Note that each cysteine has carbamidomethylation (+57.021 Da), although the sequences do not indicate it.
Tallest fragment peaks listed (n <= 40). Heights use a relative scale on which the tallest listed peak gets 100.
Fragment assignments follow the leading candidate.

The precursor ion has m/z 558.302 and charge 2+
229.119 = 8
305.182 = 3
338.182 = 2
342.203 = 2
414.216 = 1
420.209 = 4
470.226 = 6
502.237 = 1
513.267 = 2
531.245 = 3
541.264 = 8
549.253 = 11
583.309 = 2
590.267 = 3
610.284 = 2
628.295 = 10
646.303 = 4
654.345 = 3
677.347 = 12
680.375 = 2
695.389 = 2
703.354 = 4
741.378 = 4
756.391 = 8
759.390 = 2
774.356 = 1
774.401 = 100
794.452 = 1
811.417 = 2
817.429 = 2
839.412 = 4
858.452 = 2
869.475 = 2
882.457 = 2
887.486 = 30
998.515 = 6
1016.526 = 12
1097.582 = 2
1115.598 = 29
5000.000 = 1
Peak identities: 305.18: y3, 420.21: y4, 549.25: y5, 677.35: y6, 774.40: y7, 887.49: y8, 1016.53: y9, 229.12: b2, 342.20: b3, 811.42: b7, 882.46: b8, 531.25: y5-H2O, 756.39: y7-H2O, 869.48: y8-H2O, 998.52: y9-H2O, 1115.60: parent, 470.23: internal-PKED, 541.26: internal-PKEDA, 628.30: internal-PKEDAS
Putative peptide: VELPKEDASK (confidence 0.99)
Mods: none | Formula: C48H82N12O18 | Theoretical neutral mass: 1114.5870 Da | Share of listed intensity explained: 85% | Residues the ladder does not order: S9-K10

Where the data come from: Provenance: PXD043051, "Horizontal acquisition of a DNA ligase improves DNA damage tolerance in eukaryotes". Taxon: Adineta vaga. The sample: material: whole animal soluble protein extract. The proteins were cleaved with trypsin. Acquisition instrument: timsTOF Pro.